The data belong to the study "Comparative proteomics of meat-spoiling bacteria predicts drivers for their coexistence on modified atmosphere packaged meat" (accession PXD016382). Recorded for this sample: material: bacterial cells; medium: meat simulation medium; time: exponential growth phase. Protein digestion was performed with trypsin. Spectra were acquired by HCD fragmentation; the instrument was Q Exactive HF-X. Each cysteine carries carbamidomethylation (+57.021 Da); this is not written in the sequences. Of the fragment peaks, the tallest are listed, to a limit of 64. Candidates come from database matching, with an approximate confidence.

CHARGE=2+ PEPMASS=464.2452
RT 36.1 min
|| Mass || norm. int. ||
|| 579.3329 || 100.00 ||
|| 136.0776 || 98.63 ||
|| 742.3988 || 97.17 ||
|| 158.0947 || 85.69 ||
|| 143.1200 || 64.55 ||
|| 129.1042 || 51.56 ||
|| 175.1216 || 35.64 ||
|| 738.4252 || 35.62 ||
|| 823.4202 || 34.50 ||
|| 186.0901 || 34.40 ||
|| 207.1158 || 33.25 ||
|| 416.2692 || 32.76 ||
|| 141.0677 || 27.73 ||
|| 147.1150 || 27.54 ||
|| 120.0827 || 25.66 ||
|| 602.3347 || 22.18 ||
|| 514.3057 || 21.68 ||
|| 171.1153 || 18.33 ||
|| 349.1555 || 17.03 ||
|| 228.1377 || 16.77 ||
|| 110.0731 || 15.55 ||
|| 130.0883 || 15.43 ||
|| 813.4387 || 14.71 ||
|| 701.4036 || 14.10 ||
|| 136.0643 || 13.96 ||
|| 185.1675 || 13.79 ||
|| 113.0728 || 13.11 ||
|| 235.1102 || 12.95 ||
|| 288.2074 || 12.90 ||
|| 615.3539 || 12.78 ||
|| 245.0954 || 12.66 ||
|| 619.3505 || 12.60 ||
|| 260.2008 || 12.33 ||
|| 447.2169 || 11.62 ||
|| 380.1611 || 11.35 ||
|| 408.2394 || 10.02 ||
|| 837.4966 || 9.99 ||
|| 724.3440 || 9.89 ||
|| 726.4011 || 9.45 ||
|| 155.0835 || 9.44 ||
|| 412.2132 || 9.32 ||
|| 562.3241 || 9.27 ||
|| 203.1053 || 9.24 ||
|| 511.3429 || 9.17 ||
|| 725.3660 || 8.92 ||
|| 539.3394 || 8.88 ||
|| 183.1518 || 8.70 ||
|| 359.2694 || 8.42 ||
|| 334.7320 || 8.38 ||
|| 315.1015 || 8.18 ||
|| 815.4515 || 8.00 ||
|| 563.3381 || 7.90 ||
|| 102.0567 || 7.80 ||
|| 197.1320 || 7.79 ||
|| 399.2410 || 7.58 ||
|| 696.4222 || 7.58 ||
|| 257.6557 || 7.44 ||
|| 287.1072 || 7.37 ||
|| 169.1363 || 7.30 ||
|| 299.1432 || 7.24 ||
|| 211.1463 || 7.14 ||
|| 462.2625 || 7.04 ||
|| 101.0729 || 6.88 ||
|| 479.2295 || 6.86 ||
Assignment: NAYYQLR
Estimated confidence: 99%
Chemical formula: C42H62N12O12 | Monoisotopic mass: 926.4610 Da | Bond coverage: 6 of 6 | From protein: Fructose-1,6-bisphosphatase class 3 (fbp, A0A2X0R7D9) | Taxon: Brochothrix thermosphacta | Stretches of unproven order: none
Fragment assignments: {"Q immonium": 101.0729, "Y immonium": 136.0776, "a(2)": 158.0947, "y(1)": 175.1216, "b(2)": 186.0901, "int AY-CO": 207.1158, "int AY": 235.1102, "y(2)": 288.2074, "b(3)": 349.1555, "y(3)-NH3": 399.2410, "y(3)": 416.2692, "y(4)": 579.3329, "y(5)-NH3": 725.3660, "y(5)": 742.3988, "y(6)": 813.4387}